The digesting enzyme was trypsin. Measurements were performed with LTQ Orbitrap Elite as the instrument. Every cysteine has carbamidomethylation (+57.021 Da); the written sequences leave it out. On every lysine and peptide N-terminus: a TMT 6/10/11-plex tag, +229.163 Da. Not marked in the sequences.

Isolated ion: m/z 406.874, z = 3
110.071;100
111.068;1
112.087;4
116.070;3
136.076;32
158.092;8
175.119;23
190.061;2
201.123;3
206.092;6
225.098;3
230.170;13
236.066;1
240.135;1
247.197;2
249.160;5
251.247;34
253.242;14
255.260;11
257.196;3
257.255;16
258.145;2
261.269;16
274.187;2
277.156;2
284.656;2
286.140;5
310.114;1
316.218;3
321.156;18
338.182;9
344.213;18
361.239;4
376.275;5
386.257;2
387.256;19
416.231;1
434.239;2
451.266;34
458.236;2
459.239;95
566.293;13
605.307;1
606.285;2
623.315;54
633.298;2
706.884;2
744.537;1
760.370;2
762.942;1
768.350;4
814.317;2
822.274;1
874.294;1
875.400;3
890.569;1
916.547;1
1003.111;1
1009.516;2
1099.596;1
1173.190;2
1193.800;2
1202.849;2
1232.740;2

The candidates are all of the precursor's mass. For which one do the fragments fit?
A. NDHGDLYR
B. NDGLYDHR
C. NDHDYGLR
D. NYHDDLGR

The answer is NDHGDLYR, option A. The b and y ions that match come to 10 for A, 5 for B, 6 for C and 3 for D.

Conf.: 99%
Interpreted peaks: y1 = 175.12, y2 = 338.18, y3 = 451.27, y4 = 566.29, y5 = 623.32, y6 = 760.37, y7 = 875.40, b1 = 344.21, b2 = 459.24, b5 = 768.35, y1-NH3 = 158.09, y2-NH3 = 321.16, y3-NH3 = 434.24, y5-H2O = 605.31, y5-NH3 = 606.29, a1 = 316.22, int(LY-CO) = 249.16, int(LY) = 277.16, int(GDL) = 286.14, int(DHG) = 310.11, imm(H) = 110.07, imm(R-NH3) = 112.09, imm(Y) = 136.08, cleaved tag = 230.17